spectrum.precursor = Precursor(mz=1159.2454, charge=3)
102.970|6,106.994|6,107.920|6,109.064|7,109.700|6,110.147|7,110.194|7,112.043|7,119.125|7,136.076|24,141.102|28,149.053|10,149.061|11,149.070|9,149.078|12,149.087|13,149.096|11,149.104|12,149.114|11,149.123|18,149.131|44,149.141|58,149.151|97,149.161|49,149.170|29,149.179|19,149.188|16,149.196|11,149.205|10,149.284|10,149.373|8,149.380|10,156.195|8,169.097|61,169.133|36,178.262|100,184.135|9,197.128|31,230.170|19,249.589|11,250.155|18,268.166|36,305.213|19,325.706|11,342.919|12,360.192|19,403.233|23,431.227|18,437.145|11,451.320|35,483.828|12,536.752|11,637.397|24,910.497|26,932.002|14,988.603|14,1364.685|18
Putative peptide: APVYSGSSPVSGYFVDFK[+304.2071]EEDSGEWK[+304.2071]
Confidence: fairly confident
Modifications: a TMTpro tag on K18 and a TMTpro tag on K26; Monoisotopic mass: 3474.7117 Da; Precursor mass error: +0.8 ppm; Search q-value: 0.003; Protein match: Myomesin 2 (Myom2, Q14BI5); Precursor neutral mass: 3474.714 Da
Fragment matches:
b2	169.097
b3	268.166
y1	451.320
a2	141.102
y5	910.497
imm. Y	136.076
y2	637.397
y4-18^2+	403.233
tag ion	305.213
internal PVY	360.192
b4	431.227
b3-18	250.155

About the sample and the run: Taxonomy: Mus musculus. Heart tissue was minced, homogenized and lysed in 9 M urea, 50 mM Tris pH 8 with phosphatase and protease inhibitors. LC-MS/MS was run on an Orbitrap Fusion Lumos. The sample: material: heart. Digestion of the proteins employed trypsin. Measured on Orbitrap Fusion Lumos (HCD).